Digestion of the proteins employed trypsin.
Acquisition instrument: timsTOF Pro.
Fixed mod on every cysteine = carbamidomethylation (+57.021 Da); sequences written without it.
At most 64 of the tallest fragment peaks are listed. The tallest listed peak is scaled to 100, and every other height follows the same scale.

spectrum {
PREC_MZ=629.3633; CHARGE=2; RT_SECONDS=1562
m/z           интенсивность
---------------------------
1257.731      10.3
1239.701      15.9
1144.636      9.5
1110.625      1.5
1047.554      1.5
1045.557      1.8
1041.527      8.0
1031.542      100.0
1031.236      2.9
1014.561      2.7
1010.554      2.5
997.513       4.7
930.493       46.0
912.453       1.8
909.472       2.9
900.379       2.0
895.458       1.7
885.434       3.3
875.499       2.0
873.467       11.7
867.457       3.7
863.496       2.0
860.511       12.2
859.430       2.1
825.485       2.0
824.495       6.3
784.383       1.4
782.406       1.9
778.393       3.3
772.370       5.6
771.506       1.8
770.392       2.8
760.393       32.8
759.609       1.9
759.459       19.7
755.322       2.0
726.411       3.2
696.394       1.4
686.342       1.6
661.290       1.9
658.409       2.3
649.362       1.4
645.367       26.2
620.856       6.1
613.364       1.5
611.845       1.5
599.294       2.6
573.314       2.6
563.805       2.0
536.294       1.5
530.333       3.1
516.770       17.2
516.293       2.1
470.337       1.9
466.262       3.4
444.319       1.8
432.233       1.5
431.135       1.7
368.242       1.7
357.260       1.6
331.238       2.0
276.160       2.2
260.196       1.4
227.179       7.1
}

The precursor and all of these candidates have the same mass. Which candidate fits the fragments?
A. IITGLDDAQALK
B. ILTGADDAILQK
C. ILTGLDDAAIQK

IITGLDDAQALK, candidate A.

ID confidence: 99%
Identified fragments:
  1031.542 y10
  930.493 y9
  760.393 y7
  645.367 y6
  873.467 y8
  1144.636 y11
  227.179 b2
  620.856 precursor-17^2
  530.333 y5
  909.472 b9-18
  331.238 y3
  563.805 y11-18^2
  613.364 b6
  260.196 y2